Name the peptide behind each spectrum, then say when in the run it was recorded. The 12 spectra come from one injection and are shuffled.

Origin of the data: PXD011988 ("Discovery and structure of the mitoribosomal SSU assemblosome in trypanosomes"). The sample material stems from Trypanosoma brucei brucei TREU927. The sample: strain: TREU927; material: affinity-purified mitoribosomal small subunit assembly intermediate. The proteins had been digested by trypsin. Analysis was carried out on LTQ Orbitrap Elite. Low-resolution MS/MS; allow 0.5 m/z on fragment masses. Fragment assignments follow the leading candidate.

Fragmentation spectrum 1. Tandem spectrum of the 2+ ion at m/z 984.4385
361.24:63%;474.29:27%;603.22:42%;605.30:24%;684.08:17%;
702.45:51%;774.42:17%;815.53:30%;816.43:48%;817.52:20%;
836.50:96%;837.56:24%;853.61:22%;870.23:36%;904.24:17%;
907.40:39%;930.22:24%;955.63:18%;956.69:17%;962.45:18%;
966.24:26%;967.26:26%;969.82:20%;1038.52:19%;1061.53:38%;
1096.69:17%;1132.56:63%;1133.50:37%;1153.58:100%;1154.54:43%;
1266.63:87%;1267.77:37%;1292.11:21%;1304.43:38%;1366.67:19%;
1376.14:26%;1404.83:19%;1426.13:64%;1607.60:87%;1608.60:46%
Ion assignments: y3 361.24; y4 474.29; b5 603.22; y5 605.30; b6 702.45; b7 815.53; y7 836.50; y7 isotope 837.56; y8 907.40; y9 1038.52; b9 1061.53; b10 1132.56; b10 isotope 1133.50; y10 1153.58; y10 isotope 1154.54; y11 1266.63; y11 isotope 1267.77; b14 1607.60; b14 isotope 1608.60
Candidate sequences:
#1 [-17.0265]-QFQTDVIDMAC[+57.0215]AMLGER, 0.99
Retention time: 102.9 min

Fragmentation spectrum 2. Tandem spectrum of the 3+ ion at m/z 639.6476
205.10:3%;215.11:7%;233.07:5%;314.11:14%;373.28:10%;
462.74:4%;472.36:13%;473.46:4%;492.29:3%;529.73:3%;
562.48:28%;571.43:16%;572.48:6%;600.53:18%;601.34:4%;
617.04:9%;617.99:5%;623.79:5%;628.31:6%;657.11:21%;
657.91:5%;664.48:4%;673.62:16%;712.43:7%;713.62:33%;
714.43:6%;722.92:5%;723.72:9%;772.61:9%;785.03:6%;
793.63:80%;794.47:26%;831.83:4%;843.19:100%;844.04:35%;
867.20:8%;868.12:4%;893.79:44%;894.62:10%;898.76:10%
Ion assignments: a2 205.10; b2-H2O 215.11; b2 233.07; b3-H2O or y3-NH3 314.11; y8++ 462.74; b4 492.29; y14+++ 562.48; y10++ 600.53; y11++ 657.11; y6 712.43; y12++ 713.62; y13++ 793.63; y14++ 843.19; y15++ 893.79
Candidate sequences:
#1 MTVC[+57.0215]LLC[+57.0215]DLVHEDIAK, 0.99
Retention time: 59.7 min

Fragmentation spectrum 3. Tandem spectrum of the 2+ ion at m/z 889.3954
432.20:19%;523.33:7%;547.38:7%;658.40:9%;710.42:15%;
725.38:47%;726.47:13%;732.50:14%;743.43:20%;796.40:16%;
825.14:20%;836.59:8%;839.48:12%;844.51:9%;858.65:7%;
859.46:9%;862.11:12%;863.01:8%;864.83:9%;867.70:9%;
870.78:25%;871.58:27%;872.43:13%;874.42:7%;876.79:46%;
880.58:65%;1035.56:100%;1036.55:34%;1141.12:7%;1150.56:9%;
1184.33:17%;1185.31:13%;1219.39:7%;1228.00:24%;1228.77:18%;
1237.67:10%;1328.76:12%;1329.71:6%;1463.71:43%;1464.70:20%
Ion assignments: y3 432.20; b5-H2O 523.33; y4 547.38; y5 710.42; b7-H2O 725.38; b7-H2O isotope 726.47; y12++ 732.50; b7 743.43; y13++ 796.40; y14++ 825.14; y6 839.48; parent-H2O++ 880.58; y8 1035.56; y8 isotope 1036.55; y9 1150.56; y10 1237.67; y12 1463.71; y12 isotope 1464.70
Candidate sequences:
#1 EGKPESDPVEYDQER, 0.99
Retention time: 11.3 min

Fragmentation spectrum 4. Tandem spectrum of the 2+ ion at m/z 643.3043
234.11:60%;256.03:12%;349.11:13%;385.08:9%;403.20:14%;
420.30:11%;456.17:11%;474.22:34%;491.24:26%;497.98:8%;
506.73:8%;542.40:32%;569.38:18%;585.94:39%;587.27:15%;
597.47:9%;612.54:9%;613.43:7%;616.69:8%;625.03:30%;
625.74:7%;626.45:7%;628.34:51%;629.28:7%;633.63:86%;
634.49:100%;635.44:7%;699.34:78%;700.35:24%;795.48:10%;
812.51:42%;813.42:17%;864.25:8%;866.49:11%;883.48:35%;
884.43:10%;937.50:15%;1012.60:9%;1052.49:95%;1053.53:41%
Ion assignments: y2 234.11; b3-H2O 256.03; y3 349.11; b4-H2O 385.08; b4 403.20; y4 420.30; b5-H2O 456.17; b5 474.22; y5 491.24; y10-H2O++ 497.98; y10++ 506.73; y11++ 542.40; b6-H2O 569.38; y12++ 585.94; b6 587.27; y6 628.34; y6 isotope 629.28; parent-H2O++ 634.49; y7 699.34; y7 isotope 700.35; b8 or y8-NH3 795.48; y8 812.51; y8 isotope 813.42; b9 or y9-NH3 866.49; y9 883.48; y9 isotope 884.43; b10 937.50; y10 1012.60; b11 1052.49; b11 isotope 1053.53
Candidate sequences:
#1 DSAEAIAHAADSK, 0.99
Retention time: 11.2 min

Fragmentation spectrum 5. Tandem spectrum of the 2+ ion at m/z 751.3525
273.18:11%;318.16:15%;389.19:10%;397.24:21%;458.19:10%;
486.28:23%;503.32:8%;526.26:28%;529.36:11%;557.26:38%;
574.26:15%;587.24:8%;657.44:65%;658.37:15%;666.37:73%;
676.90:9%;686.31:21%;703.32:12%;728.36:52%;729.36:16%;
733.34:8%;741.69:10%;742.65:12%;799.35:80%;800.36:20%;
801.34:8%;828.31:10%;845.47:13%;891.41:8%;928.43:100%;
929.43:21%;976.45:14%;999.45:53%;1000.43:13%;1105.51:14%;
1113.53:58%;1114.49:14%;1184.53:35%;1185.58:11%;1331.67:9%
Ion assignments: b3 318.16; b4 389.19; y3 397.24; b5-NH3 486.28; b5 503.32; y4 526.26; b6-NH3 or y10++ 557.26; b6 574.26; y5 657.44; y5 isotope 658.37; y12++ 666.37; b7-NH3 686.31; b7 703.32; y6 728.36; y6 isotope 729.36; parent-H2O++ 742.65; y7 799.35; y7 isotope 800.36; b9-NH3 828.31; b9 845.47; y8 928.43; y8 isotope 929.43; b10 976.45; y9 999.45; y9 isotope 1000.43; b11 1105.51; y10 1113.53; y10 isotope 1114.49; y11 1184.53; y11 isotope 1185.58; y12 1331.67
Candidate sequences:
#1 VAFANAEAAMESYK, 0.99
Retention time: 41.3 min

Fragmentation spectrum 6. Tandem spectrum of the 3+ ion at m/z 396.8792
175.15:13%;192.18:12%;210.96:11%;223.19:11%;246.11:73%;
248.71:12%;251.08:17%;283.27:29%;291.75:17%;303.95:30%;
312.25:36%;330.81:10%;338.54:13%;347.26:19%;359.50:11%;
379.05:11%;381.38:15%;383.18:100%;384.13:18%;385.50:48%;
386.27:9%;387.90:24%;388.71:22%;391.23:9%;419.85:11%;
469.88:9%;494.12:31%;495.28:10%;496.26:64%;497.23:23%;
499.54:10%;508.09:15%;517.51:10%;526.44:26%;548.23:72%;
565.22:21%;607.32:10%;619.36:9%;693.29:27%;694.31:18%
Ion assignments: y1 175.15; y3++ 192.18; a2 223.19; y4++ 248.71; b2 251.08; b5++ 283.27; y2 312.25; b6++ 347.26; y3 383.18; y3 isotope 384.13; y8++ 469.88; b4 494.12; b4 isotope 495.28; y4 496.26; y4 isotope 497.23; y9++ 526.44; b5 565.22; y5-NH3 607.32; b6 693.29
Candidate sequences:
#1 HLENAQLAHR, 0.99
Retention time: 3.3 min

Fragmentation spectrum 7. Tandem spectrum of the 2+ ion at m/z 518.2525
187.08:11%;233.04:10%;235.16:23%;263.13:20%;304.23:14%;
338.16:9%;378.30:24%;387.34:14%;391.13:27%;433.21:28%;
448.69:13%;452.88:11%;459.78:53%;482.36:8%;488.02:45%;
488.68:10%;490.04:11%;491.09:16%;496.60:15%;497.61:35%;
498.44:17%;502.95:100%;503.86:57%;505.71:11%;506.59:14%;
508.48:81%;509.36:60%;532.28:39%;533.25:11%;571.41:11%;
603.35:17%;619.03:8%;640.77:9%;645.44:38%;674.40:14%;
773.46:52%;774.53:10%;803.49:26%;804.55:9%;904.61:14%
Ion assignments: a2 235.16; b2 263.13; y2 304.23; y6++ 387.34; b3 391.13; y3 433.21; y7++ 452.88; y4 532.28; y4 isotope 533.25; b5 603.35; y5 645.44; y6 773.46; y6 isotope 774.53; y7 904.61
Candidate sequences:
#1 MMQIVEER, 0.99
Retention time: 19.3 min

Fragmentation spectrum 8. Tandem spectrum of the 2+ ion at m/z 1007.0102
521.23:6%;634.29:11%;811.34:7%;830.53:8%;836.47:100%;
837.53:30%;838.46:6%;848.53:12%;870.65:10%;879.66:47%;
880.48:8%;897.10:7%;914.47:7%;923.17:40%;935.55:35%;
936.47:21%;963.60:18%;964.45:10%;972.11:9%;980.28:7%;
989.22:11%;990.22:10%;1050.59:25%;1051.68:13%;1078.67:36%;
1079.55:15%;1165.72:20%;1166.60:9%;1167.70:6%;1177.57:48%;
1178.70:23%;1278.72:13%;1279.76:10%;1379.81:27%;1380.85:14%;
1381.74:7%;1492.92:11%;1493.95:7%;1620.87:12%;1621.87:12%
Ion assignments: b6 521.23; b7 634.29; y15++ 811.34; b9-H2O 830.53; y7 836.47; y7 isotope 837.53; b9 848.53; b17++ or y16-H2O++ 870.65; y16++ 879.66; y17++ 923.17; y8 935.55; y8 isotope 936.47; b10 963.60; b10 isotope 964.45; y9 1050.59; y9 isotope 1051.68; b11 1078.67; b11 isotope 1079.55; y10 1165.72; y10 isotope 1166.60; b12 1177.57; b12 isotope 1178.70; y11 1278.72; y11 isotope 1279.76; y12 1379.81; y12 isotope 1380.85; y13 1492.92; y13 isotope 1493.95; y15 1620.87; y15 isotope 1621.87
Candidate sequences:
#1 APSHGALTLDDVPHQEAVR, 0.99
Retention time: 21.7 min

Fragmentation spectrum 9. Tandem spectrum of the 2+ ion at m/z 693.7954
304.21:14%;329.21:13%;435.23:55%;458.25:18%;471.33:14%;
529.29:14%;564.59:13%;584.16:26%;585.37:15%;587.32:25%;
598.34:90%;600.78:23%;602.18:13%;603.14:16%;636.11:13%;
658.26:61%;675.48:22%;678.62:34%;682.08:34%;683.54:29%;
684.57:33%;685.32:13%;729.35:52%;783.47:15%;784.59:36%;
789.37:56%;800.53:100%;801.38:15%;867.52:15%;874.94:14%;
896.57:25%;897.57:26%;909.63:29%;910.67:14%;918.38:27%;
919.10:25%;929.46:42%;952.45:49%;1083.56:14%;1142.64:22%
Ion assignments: y2 304.21; y3 435.23; b4 458.25; y8++ 529.29; b5 587.32; y4 598.34; b6 658.26; parent-H2O++ 684.57; y5 729.35; y6-NH3 783.47; b7 789.37; y6 800.53; y6 isotope 801.38; y7 929.46; b8 952.45; b9 1083.56
Candidate sequences:
#1 [-17.0265]-QFAQEAMYMER, 0.99
Retention time: 54.3 min

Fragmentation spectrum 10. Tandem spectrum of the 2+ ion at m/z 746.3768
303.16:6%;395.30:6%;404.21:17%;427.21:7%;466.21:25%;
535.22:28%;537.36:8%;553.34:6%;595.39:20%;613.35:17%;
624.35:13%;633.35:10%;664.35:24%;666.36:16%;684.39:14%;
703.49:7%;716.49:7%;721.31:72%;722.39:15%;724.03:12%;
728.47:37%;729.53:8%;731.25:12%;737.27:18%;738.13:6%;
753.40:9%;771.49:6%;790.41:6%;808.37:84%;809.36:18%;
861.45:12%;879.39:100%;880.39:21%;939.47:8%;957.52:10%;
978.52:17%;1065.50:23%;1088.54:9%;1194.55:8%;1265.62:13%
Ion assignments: y2 303.16; y3 404.21; b4 427.21; y4 535.22; b6-H2O 595.39; b6 613.35; y12-H2O++ 624.35; y12++ 633.35; y5 664.35; b7-H2O 666.36; b7 684.39; y6 721.31; y6 isotope 722.39; parent-H2O++ 737.27; b8-H2O 753.40; b8 771.49; y7-H2O 790.41; y7 808.37; y7 isotope 809.36; y8-H2O 861.45; y8 879.39; y8 isotope 880.39; b10-H2O 939.47; b10 957.52; y9 978.52; y10 1065.50; b11 1088.54; y11 1194.55; y12 1265.62
Candidate sequences:
#1 ILAESVASGEMTQR, 0.99
Retention time: 26.5 min

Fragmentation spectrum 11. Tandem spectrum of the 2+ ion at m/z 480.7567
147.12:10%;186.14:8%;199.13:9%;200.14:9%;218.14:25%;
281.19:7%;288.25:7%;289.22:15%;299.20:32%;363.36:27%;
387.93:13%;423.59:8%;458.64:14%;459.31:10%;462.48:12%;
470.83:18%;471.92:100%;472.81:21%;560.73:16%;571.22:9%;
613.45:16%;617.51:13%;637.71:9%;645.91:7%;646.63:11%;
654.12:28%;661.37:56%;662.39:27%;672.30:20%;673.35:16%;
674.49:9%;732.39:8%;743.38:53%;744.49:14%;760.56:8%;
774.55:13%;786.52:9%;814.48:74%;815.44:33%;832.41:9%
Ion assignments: y1 147.12; y2-H2O 200.14; y2 218.14; b2 288.25; y3 289.22; parent-H2O++ 471.92; b4 571.22; b5 672.30; y6 673.35; b6 743.38; b6 isotope 744.49; b7 814.48; b7 isotope 815.44
Candidate sequences:
#1 RMPWTAAK, 0.99
Retention time: 9.3 min

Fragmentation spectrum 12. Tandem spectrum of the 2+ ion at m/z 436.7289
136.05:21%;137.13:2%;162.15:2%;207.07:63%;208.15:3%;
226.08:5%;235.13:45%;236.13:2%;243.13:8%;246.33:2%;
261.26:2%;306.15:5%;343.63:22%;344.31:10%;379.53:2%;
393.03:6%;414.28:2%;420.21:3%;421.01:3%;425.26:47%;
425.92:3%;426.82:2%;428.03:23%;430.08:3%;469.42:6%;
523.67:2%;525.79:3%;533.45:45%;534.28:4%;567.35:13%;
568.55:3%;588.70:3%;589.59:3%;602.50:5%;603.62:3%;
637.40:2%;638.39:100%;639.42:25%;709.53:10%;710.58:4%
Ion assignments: a2 207.07; b2 235.13; y2 246.33; b3 306.15; parent-H2O++ 428.03; y5 567.35; y5 isotope 568.55; y6 638.39; y6 isotope 639.42; y7 709.53; y7 isotope 710.58
Candidate sequences:
#1 YAASAYVK, 0.99
Retention time: 10.5 min